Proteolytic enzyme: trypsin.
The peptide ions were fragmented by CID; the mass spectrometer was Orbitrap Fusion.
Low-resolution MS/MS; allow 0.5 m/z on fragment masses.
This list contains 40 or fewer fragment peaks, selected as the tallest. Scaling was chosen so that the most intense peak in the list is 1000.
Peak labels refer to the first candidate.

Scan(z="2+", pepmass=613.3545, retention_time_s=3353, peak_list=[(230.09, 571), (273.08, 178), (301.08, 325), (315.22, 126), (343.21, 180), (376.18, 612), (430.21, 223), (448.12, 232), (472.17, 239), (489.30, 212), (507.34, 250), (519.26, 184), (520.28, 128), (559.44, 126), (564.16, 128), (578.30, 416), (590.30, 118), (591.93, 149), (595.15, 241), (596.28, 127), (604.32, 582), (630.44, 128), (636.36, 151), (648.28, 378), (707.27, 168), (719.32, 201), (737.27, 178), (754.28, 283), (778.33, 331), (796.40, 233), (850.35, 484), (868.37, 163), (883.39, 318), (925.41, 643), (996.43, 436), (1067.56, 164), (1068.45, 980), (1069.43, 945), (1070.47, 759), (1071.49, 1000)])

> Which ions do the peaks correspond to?
| m/z | ion |
|---|---|
| 376.18 | y1 |
| 507.34 | y2 |
| 578.30 | y3 |
| 707.27 | y4 |
| 778.33 | y5 |
| 925.41 | y6 |
| 301.08 | b1 |
| 448.12 | b2 |
| 519.26 | b3 |
| 648.28 | b4 |
| 719.32 | b5 |
| 850.35 | b6 |
| 489.30 | y2-H2O |
| 430.21 | b2-H2O |
| 273.08 | a1 |
| 604.32 | parent-H2O++ |

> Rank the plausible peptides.
(+229.16)-AFAEAMK(+229.16)
ID confidence: high

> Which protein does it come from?
Succinate-semialdehyde dehydrogenase, mitochondrial (ALDH5A1, P51649), residues 359 to 365.

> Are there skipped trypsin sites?
Count: 0.

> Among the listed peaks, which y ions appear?
y1, y2, y3, y4, y5 and y6.

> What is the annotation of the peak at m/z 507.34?
The signal at m/z 507.34 corresponds to y2, namely the last 2 residues (MK), charge 1+.